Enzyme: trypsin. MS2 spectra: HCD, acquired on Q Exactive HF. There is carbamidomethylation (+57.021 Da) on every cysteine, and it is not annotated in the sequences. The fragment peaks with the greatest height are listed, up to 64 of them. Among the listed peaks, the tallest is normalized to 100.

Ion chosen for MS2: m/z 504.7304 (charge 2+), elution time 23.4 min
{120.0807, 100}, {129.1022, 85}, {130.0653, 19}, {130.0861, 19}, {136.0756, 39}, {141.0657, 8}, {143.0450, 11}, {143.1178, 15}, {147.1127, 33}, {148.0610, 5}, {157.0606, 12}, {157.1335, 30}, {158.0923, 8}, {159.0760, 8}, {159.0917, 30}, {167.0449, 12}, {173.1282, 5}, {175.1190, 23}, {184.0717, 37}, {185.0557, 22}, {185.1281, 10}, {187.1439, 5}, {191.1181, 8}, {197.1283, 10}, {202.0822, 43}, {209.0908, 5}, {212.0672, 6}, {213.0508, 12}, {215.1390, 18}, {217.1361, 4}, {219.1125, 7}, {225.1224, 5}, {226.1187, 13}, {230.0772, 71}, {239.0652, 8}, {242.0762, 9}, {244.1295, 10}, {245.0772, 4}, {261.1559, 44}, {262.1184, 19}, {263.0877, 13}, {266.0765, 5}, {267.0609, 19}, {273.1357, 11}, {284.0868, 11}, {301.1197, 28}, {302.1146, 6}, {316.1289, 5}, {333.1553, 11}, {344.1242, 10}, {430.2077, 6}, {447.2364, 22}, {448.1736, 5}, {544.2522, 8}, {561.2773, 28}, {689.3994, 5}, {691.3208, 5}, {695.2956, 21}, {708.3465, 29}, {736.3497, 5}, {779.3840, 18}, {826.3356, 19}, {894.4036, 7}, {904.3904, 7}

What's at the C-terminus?
K, that is, lysine.

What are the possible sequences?
- NDAFNWNK 99%

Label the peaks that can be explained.
120.08 immonium F, 129.10 y1-H2O, 130.09 y1-NH3, 147.11 y1, 159.09 immonium W, 191.12 internal-AF-CO, 202.08 a2, 212.07 b2-H2O, 213.05 b2-NH3, 219.11 internal-AF, 230.08 b2, 244.13 y2-NH3, 261.16 y2, 262.12 internal-FN, 284.09 b3-NH3, 333.16 internal-AFN, 430.21 y3-NH3, 447.24 y3, 544.25 y4-NH3, 561.28 y4, 691.32 y5-NH3, 708.35 y5, 779.38 y6, 894.40 y7

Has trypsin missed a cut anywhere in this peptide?
No missed sites.

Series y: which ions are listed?
y1, y2, y3, y4, y5, y6 and y7.

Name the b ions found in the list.
b2.

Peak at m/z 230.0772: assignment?
m/z 230.0772 is due to b2, that is, the first 2 residues (ND), charge 1+.